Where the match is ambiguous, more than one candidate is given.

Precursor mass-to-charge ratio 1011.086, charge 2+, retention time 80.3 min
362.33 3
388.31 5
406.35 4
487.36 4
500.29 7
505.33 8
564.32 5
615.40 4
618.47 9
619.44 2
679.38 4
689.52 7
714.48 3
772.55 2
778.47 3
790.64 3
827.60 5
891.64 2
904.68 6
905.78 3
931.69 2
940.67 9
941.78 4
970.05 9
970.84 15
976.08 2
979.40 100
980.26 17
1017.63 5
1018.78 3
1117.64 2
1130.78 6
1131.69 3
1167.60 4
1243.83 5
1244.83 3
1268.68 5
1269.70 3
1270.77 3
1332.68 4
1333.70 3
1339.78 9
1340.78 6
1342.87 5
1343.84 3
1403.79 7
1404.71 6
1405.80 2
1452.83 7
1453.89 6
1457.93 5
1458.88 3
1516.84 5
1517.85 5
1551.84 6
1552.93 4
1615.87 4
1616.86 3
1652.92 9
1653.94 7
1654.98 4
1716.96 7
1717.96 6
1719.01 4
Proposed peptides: {"(itraq8)-TVIATNILLVDEIM(ox)R": 0.99}
Explained intensity: 34%; Bond coverage: 11 of 14; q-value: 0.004; Protein: T-complex protein 1 subunit zeta (Cct6a, F7ELS2); Residues: 541-555; Termini: one end was not made by the enzyme; Stretches of unproven order: E12-R15
Ion assignments: b1 (406.35); b2-H2O (487.36); b2 (505.33); y4 (564.32); b3 (618.47); b3 isotope (619.44); y5 (679.38); b4 (689.52); b5-H2O (772.55); y6 (778.47); b5 (790.64); y7 (891.64); b6 (904.68); b6 isotope (905.78); b7 (1017.63); b7 isotope (1018.78); y9 (1117.64); b8 (1130.78); b8 isotope (1131.69); b9 (1243.83); b9 isotope (1244.83); y11 (1332.68); y11 isotope (1333.70); b10 (1342.87); b10 isotope (1343.84); y12 (1403.79); y12 isotope (1404.71); b11 (1457.93); b11 isotope (1458.88); y13 (1516.84); y13 isotope (1517.85); y14 (1615.87); y14 isotope (1616.86)

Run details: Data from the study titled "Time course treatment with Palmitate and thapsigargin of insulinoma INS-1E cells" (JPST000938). Sample species: Rattus rattus. Experimental condition: material: INS-1E insulinoma cells; strain: INS-1E. Protease for the digest: trypsin. Setup: LTQ Orbitrap Velos, CID. Fragment tolerance: 0.5 m/z.